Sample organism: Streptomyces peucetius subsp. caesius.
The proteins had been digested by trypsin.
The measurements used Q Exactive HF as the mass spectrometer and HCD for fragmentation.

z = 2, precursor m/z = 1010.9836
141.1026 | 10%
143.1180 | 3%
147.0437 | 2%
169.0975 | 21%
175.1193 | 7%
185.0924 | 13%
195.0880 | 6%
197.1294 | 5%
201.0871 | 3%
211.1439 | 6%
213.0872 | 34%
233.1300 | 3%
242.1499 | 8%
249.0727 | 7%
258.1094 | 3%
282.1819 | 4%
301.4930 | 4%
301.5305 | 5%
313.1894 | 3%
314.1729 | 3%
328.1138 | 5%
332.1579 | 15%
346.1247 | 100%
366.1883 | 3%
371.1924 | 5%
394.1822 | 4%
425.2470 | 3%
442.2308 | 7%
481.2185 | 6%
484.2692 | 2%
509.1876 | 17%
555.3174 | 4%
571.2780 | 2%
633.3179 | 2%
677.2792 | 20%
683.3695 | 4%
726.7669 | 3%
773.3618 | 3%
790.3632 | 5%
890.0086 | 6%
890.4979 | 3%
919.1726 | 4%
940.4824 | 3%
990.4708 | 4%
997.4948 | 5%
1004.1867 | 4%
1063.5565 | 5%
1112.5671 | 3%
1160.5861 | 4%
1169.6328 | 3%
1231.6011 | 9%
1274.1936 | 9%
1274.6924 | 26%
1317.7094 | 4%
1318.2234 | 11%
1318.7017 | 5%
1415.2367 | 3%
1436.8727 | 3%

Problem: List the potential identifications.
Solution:
#1 AAVAELQEQGYALPAYPDD (99%)

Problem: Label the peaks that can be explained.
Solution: {"141.1026": "int(PA-CO)", "169.0975": "int(PA)", "185.0924": "int(PD-CO)", "201.0871": "int(AE)", "211.1439": "int(LP)", "213.0872": "int(PD)", "242.1499": "b3", "249.0727": "y2", "258.1094": "int(QE)", "282.1819": "int(ALP)", "313.1894": "b4", "314.1729": "int(AEL)", "328.1138": "y3-H2O", "346.1247": "y3", "371.1924": "int(ELQ)", "442.2308": "b5", "509.1876": "y4", "555.3174": "b6", "677.2792": "y6", "683.3695": "b7", "790.3632": "y7", "940.4824": "b9", "997.4948": "b10", "1231.6011": "b12"}

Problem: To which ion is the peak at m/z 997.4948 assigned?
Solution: The ion at m/z 997.4948 is b10, corresponding to the first 10 residues (AAVAELQEQG), charge 1+.

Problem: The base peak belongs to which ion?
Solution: mz=346.1247; ion=y3; description=the last 3 residues (PDD), charge 1+